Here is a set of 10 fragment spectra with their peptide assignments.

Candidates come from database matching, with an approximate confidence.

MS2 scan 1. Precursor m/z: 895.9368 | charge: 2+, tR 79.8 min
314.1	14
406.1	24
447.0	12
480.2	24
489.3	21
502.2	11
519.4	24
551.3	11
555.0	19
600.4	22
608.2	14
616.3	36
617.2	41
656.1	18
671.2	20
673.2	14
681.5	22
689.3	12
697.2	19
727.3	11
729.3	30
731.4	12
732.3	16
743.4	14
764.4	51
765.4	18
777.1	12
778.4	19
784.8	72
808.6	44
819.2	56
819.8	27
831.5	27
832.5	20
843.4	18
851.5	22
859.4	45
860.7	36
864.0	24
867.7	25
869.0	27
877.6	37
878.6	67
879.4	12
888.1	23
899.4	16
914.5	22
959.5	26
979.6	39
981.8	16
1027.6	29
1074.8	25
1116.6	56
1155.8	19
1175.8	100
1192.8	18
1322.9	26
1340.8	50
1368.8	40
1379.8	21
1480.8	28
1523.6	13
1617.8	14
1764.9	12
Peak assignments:
| m/z | ion |
|---|---|
| 406.1 | y4 |
| 519.4 | y5 |
| 859.4 | y9 |
| 1074.8 | y12 |
| 1175.8 | y13 |
| 1322.9 | y14 |
| 1379.8 | y15 |
| 1480.8 | y16 |
| 616.3 | b5 |
| 600.4 | y6-18 |
| 843.4 | b8-18 |
| 914.5 | b9-18 |
| 689.3 | y7 or a6 |
Match: YM[Oxidation]TGFTGSAGLAVISGDK
Match probability: 0.99
Other contenders: none
Protein's organism: Bacillus subtilis
Precursor neutral mass: 1789.859 Da

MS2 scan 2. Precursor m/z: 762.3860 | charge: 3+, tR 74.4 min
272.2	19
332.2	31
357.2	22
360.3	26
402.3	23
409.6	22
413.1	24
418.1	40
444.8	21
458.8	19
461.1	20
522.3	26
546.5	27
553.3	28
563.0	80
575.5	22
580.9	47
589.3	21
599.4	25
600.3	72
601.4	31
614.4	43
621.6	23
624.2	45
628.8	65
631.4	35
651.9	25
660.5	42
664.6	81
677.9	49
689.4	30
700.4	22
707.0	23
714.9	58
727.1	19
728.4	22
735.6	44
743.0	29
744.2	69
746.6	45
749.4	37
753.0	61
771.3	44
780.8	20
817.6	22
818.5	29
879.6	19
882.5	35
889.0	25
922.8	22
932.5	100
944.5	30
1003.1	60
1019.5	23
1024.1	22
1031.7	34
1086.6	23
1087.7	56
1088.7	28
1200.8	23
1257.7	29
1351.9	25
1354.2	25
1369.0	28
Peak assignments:
| m/z | ion |
|---|---|
| 522.3 | y4 |
| 817.6 | y7 |
| 409.6 | y7^2 |
| 932.5 | y8 |
| 600.3 | y11^2 |
| 628.8 | y12^2 |
| 402.3 | b8^2 |
| 1086.6 | b11 |
| 677.9 | b14^2 |
| 882.5 | b18^2 |
| 728.4 | b7-18 or y6-18 |
| 746.6 | y6 or b7 |
Match: SGHDIVHGLIGPGIDASHAFER
Match probability: 0.90
Other contenders: none
Protein's organism: Bacillus subtilis
Precursor neutral mass: 2284.136 Da

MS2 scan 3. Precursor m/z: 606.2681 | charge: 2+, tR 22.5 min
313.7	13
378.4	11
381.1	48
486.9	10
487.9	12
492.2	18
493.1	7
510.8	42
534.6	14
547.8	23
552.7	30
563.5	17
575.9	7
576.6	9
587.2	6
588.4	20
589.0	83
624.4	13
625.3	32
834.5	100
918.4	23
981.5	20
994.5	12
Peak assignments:
| m/z | ion |
|---|---|
| 624.4 | y5 |
| 834.5 | y7 |
| 981.5 | y8 |
| 378.4 | b3 |
| 588.4 | b5 |
| 918.4 | b8 |
Match: TEM[Oxidation]PISQDM[Oxidation]K
Match probability: 0.90
Other contenders: none
Protein's organism: Bacillus subtilis
Precursor neutral mass: 1210.522 Da

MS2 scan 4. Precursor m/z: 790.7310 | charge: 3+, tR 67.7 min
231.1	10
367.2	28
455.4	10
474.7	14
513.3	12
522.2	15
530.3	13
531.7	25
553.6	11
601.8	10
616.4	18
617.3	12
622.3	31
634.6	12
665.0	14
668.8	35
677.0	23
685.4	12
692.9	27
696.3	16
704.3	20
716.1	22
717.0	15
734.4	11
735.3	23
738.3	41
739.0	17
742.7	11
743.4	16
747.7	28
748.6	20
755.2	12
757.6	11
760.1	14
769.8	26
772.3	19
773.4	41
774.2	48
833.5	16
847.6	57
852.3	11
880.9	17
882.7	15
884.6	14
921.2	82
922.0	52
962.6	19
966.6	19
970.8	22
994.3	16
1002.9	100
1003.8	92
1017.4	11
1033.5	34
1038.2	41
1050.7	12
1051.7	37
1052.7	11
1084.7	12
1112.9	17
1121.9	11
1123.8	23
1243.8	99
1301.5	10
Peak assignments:
| m/z | ion |
|---|---|
| 747.7 | y15^2 |
| 847.6 | y17^2 |
| 921.2 | y18^2 |
| 1002.9 | y19^2 |
| 1038.2 | y20^2 |
| 367.2 | b4 |
| 530.3 | b5 |
| 1112.9 | b22^2 |
| 513.3 | b5-17 |
| 1017.4 | b10-18 or y9-18 |
Match: [Gln->pyro-Glu]-QLAAYM[Oxidation]EASAVSGGHQVLKPADK
Match probability: 0.90
Other contenders: none
Protein's organism: Bacillus subtilis
Precursor neutral mass: 2369.171 Da

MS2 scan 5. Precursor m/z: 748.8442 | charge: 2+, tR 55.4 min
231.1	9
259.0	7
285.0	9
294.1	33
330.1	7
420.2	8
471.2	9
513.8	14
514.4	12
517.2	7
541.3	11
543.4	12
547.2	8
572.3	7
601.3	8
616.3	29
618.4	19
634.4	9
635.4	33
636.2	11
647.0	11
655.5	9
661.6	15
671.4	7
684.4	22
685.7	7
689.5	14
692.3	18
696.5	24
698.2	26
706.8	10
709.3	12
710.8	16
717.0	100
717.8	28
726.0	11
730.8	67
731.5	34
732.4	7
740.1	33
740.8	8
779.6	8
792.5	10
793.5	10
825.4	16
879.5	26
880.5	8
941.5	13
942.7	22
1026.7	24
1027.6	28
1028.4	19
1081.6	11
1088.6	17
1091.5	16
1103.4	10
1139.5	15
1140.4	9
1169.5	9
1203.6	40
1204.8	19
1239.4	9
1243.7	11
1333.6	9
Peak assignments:
| m/z | ion |
|---|---|
| 294.1 | y2 |
| 655.5 | y5 |
| 792.5 | y6 |
| 879.5 | y7 |
| 1026.7 | y8 |
| 513.8 | y8^2 |
| 635.4 | y11^2 |
| 692.3 | y12^2 |
| 471.2 | b5 |
| 618.4 | b6 |
| 941.5 | b9 |
| 1088.6 | b10 |
| 1203.6 | b11 |
| 601.3 | b6-17 |
| 825.4 | b8-17 |
| 1333.6 | b12-17 |
| 740.1 | precursor-18^2 |
| 880.5 | y7 isotope |
| 1204.8 | b11 isotope |
Match: INDGAFSHVM[Oxidation]DFK
Match probability: 0.99
Other contenders: none
Protein's organism: Bacillus subtilis
Precursor neutral mass: 1495.674 Da

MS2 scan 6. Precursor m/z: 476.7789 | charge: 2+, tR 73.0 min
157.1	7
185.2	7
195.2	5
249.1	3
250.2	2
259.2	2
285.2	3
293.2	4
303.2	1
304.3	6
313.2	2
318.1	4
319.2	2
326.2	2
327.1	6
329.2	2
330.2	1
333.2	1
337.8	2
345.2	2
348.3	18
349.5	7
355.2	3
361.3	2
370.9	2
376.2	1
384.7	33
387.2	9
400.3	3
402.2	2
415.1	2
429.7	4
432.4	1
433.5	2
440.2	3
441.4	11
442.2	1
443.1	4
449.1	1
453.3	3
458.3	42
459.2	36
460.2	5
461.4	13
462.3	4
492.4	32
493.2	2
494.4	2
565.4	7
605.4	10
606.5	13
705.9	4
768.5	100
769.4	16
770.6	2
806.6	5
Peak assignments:
| m/z | ion |
|---|---|
| 345.2 | y3 |
| 492.4 | y4 |
| 605.4 | y5 |
| 768.5 | y6 |
| 384.7 | y6^2 |
| 441.4 | y7^2 |
| 185.2 | b2 |
| 348.3 | b3 |
| 461.4 | b4 |
| 806.6 | b7 |
| 157.1 | a2 |
| 462.3 | b4 isotope |
| 769.4 | y6 isotope |
Match: ALYLFPTK
Match probability: 0.99
Other contenders: none
Protein's organism: Bacillus subtilis
Precursor neutral mass: 951.543 Da

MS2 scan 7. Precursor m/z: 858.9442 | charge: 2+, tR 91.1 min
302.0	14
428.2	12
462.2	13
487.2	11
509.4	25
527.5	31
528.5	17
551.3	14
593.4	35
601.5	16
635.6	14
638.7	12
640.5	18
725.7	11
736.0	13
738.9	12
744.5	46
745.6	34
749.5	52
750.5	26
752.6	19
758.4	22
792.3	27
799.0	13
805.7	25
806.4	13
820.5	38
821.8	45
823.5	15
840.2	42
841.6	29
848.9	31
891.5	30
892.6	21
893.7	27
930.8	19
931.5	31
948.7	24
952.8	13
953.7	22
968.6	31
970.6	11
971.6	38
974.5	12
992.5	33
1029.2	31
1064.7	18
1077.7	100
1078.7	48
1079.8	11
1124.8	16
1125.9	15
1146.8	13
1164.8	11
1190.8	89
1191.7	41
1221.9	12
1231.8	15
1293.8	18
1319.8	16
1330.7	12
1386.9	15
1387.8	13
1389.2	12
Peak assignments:
| m/z | ion |
|---|---|
| 593.4 | y5 |
| 749.5 | y7 |
| 820.5 | y8 |
| 948.7 | y9 |
| 1077.7 | y10 |
| 1190.8 | y11 |
| 527.5 | b5 |
| 640.5 | b6 |
| 968.6 | b9 |
| 1124.8 | b11 |
| 1386.9 | b13 |
| 509.4 | b5-18 |
| 752.6 | b7-17 |
| 750.5 | y7 isotope |
| 1078.7 | y10 isotope |
| 1191.7 | y11 isotope |
| 1387.8 | b13 isotope |
Match: LDGLQLEQAGVDFSPK
Match probability: 0.99
Other contenders: none
Protein's organism: Bacillus subtilis
Precursor neutral mass: 1715.874 Da

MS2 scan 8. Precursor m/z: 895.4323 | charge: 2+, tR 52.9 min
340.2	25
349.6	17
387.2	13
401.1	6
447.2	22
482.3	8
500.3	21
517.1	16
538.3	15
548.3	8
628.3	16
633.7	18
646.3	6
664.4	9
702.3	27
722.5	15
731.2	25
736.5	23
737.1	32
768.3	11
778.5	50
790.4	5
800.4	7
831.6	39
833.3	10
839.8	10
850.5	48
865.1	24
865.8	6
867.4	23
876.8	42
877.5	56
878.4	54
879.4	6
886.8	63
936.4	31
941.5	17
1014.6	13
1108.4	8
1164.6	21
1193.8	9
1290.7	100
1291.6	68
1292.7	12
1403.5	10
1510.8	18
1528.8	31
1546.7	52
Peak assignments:
| m/z | ion |
|---|---|
| 778.5 | y7 |
| 936.4 | y9 |
| 1290.7 | y12 |
| 646.3 | y12^2 |
| 702.3 | y13^2 |
| 387.2 | b4 |
| 500.3 | b5 |
| 941.5 | b9 |
| 1546.7 | b15 |
| 482.3 | b5-18 |
| 1528.8 | b15-18 |
| 886.8 | precursor-18^2 |
| 1291.6 | y12 isotope |
Match: TGIDLPQESAGM[Oxidation]QTTPK
Match probability: 0.90
Other contenders: none
Protein's organism: Bacillus subtilis
Precursor neutral mass: 1788.850 Da

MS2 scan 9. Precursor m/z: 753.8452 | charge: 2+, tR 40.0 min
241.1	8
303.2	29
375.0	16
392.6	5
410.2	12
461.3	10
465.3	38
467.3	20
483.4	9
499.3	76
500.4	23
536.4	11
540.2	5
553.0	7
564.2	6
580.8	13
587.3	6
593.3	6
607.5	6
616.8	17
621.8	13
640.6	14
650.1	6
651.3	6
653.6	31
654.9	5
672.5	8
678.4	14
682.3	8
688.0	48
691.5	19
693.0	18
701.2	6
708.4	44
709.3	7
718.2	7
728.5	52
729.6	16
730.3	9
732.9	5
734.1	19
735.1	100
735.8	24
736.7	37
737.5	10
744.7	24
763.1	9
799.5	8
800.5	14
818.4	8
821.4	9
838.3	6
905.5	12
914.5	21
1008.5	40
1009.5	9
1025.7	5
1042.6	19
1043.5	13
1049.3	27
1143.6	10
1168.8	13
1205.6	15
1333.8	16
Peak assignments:
| m/z | ion |
|---|---|
| 303.2 | y2 |
| 499.3 | y4 |
| 728.5 | y7 |
| 799.5 | y8 |
| 914.5 | y9 |
| 1042.6 | y10 |
| 465.3 | b4 |
| 593.3 | b5 |
| 708.4 | b6 |
| 1008.5 | b10 |
| 1025.7 | y10-17 |
| 818.4 | b8-18 |
| 500.4 | y4 isotope |
| 709.3 | b6 isotope |
| 729.6 | y7 isotope |
| 1009.5 | b10 isotope |
| 1043.5 | y10 isotope |
Match: TSFEQDAGGDPVQR
Match probability: 0.90
Other contenders: none
Protein's organism: Bacillus subtilis
Precursor neutral mass: 1505.676 Da

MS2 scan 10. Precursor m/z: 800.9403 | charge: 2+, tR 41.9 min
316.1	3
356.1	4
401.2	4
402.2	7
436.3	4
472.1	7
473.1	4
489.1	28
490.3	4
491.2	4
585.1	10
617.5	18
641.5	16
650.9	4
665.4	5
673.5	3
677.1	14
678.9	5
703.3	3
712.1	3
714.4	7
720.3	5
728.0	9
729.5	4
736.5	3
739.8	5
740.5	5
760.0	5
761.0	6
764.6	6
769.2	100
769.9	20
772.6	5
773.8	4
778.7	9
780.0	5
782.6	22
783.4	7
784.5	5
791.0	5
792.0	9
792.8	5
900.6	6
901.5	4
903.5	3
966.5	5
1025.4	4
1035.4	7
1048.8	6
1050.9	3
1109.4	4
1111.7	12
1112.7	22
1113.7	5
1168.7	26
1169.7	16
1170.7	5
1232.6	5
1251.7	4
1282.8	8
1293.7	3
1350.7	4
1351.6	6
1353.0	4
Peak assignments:
| m/z | ion |
|---|---|
| 489.1 | y5 |
| 617.5 | y6 |
| 900.6 | y9 |
| 1111.7 | y11 |
| 1168.7 | y12 |
| 585.1 | y12^2 |
| 641.5 | y13^2 |
| 1353.0 | y14 |
| 677.1 | y14^2 |
| 490.3 | b5 |
| 1112.7 | b11 |
| 782.6 | b8-18 |
| 966.5 | b10-18 |
| 673.5 | a7 |
| 792.0 | precursor-18^2 |
| 901.5 | y9 isotope |
| 1113.7 | b11 isotope |
| 1169.7 | y12 isotope |
Match: M[Oxidation]TALGPNVALKPSGTK
Match probability: 0.99
Other contenders: none
Protein's organism: Bacillus subtilis
Precursor neutral mass: 1599.866 Da

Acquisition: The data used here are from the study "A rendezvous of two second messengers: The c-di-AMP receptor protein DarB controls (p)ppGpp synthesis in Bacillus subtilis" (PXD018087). The specimen is from Bacillus subtilis subsp. subtilis str. 168. Sample conditions: strain: 168; material: affinity pull-down eluate; extract: SDS-PAGE gel band, in-gel trypsin digest. The proteins were cleaved with trypsin. Ions fragmented via CID. Fragment masses are of low resolution, good to about 0.5 m/z.